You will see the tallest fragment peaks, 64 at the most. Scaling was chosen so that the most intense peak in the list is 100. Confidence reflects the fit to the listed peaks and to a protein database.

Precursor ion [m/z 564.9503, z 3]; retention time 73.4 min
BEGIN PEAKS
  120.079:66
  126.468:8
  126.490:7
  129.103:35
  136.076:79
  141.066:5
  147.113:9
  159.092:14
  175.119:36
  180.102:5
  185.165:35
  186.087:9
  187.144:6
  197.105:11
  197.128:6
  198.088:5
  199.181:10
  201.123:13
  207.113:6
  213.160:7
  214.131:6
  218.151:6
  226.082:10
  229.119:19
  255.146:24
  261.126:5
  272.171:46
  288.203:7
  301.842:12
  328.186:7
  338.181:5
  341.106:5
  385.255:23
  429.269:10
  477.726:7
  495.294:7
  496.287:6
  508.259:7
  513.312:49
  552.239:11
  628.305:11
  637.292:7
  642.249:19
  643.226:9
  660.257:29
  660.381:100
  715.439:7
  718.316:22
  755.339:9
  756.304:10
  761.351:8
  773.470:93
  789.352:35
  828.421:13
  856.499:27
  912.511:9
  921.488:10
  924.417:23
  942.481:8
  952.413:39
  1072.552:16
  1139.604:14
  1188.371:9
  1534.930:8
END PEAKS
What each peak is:
y5: 660.381
y6: 773.470
Imm-F: 120.079
y4: 513.312
y2: 272.171
y1: 175.119
b6: 660.257
y7-CH4SO: 856.499
y2-NH3: 255.146
y3: 385.255
b6-H2O: 642.249
b2-NH3: 226.082
b6-NH3: 643.226
y4-NH3: 496.287
internal LM(ox): 261.126
b3-NH3: 341.106
Likeliest peptide: QNDSTNLM(ox)LFQIPR
Posterior probability: 99%
Mods: oxidation on M8
Calculated mass: 1691.8301 Da
Intensity explained: 46%
Cleavages seen: 7 of 13
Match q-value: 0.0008
Organism: Sordaria macrospora

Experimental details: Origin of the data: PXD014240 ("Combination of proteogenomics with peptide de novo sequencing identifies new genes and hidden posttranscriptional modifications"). Organism(s): Sordaria macrospora. Sample details: strain: R19027 (wild type); genotype: wild type; genome: PRJNA391581; material: mycelium; time: 7 days; medium: BMM liquid medium; method: trypsin digestion, pH 8. Protease used: trypsin.